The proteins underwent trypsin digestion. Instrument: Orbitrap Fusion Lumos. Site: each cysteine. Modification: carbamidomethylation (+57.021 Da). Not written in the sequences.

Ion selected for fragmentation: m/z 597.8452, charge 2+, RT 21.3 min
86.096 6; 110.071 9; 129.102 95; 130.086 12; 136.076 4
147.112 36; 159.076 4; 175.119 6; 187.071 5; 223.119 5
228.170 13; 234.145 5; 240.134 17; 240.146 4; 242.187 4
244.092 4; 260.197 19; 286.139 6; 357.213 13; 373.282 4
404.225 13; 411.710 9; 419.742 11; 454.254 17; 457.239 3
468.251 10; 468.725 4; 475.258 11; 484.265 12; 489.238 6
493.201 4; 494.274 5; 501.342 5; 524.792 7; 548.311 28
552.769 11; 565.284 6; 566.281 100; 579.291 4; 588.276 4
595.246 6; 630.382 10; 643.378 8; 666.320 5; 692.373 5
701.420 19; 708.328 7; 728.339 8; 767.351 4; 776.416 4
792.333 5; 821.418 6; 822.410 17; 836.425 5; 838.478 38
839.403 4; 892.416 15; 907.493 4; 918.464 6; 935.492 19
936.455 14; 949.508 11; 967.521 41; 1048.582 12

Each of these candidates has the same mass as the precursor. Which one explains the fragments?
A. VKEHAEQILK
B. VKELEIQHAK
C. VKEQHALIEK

A, i.e. VKEHAEQILK. The number of matched b and y ions is 20 for A, 10 for B and 10 for C.

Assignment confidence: very high, 99%
Annotated peaks: 129.10 = y1-18 | 967.52 = y8 | 838.48 = y7 | 147.11 = y1 | 548.31 = y9^2 | 260.20 = y2 | 935.49 = b8 | 701.42 = y6 | 822.41 = b7 | 357.21 = b3 | 228.17 = b2 | 484.27 = y8^2 | 1048.58 = b9 | 130.09 = y1-17 | 949.51 = y8-18 | 475.26 = y8-18^2 | 419.74 = y7^2 | 468.25 = b8^2 | 630.38 = y5 | 411.71 = b7^2 | 110.07 = H immonium | 524.79 = b9^2 | 86.10 = L/I immonium | 918.46 = b8-17 | 501.34 = y4 | 494.27 = b4 | 242.19 = y2-18 | 907.49 = a8 | 373.28 = y3
Apparently also in the isolation window: M(ox)RPEFDTQR, charge 2, m/z 598.28; its peaks: 175.12 = y1 | 404.23 = y3 | 666.32 = y5 | 792.33 = b6 | 892.42 = y7